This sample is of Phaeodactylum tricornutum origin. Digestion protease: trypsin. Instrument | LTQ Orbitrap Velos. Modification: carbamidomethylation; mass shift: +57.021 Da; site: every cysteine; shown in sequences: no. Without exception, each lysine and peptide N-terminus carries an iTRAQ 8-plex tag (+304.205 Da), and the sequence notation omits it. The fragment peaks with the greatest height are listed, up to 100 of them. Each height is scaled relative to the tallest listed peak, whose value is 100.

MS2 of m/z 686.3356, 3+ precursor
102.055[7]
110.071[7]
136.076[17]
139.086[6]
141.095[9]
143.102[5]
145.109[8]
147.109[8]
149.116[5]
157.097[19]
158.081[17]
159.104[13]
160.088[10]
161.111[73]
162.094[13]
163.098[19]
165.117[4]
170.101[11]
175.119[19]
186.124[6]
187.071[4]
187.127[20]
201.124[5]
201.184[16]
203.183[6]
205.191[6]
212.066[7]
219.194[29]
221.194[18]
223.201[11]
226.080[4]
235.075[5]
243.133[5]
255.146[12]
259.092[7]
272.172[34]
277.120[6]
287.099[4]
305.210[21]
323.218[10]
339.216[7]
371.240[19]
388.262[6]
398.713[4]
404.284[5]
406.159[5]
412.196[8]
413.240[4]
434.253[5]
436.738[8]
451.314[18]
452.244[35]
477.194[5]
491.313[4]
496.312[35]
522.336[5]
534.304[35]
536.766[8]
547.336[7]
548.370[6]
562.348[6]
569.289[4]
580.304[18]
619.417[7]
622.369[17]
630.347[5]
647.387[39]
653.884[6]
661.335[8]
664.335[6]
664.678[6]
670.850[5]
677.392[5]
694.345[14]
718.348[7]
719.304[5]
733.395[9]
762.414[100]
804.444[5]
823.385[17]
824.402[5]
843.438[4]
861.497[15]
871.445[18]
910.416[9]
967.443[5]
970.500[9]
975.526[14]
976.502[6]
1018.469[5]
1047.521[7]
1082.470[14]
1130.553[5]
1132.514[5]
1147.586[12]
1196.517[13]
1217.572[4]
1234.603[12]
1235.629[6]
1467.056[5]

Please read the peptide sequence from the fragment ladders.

The precursor ion at m/z 686.3356 carries charge 3+, so its neutral mass is 2055.985 Da.

y ions read from the C-terminal end; the starting point is water plus a proton (19.018):
y1 175.119: +156.101 = R
y2 272.172: +97.053 = P
y3 371.240: +99.068 = V
y4 534.304: +163.064 = Y
y5 647.387: +113.083 = L/I
y6 762.414: +115.027 = D
y8 975.526: +213.112 = a mass that would fit G + R, or N + V
y10 1147.586: +172.060 = a mass that would fit D + G
y11 1234.603: +87.017 = S
Remainder from the last y ion to MH+: 822.39 = an unread stretch

b-ion series, N-terminus onward, starting at 1.007 (a proton):
b1 452.244: +451.237 = M(+15.99) with the terminal +304.21
b2 580.304: +128.060 = Q
b3 694.345: +114.041 = N
b4 823.385: +129.040 = E
b5 910.416: +87.031 = S
b6 967.443: +57.027 = G
b7 1082.470: +115.027 = D
b8 1196.517: +114.047 = N

Between the cleavages of b 1196.517 and y 762.414, by the precursor mass: 99.07 = V

It matches M(ox)QNESGDNVDLYVPR, which is 2055.984 Da by calculation. These steps cannot tell L from I.

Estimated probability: 99%
Labelled peaks:
102.06 → immonium E
136.08 → immonium Y
175.12 → y(1)
186.12 → y(3)^2
255.15 → y(2)-NH3
272.17 → y(2)
287.10 → internal GDN
305.21 → intact tag
371.24 → y(3)
452.24 → b(1)
534.30 → y(4)
580.30 → b(2)
630.35 → b(3)-CH4SO
647.39 → y(5)
694.35 → b(3)
762.41 → y(6)
823.39 → b(4)
910.42 → b(5)
967.44 → b(6)
975.53 → y(8)
1018.47 → b(7)-CH4SO
1082.47 → b(7)
1130.55 → y(10)-NH3
1132.51 → b(8)-CH4SO
1147.59 → y(10)
1196.52 → b(8)
1217.57 → y(11)-NH3
1234.60 → y(11)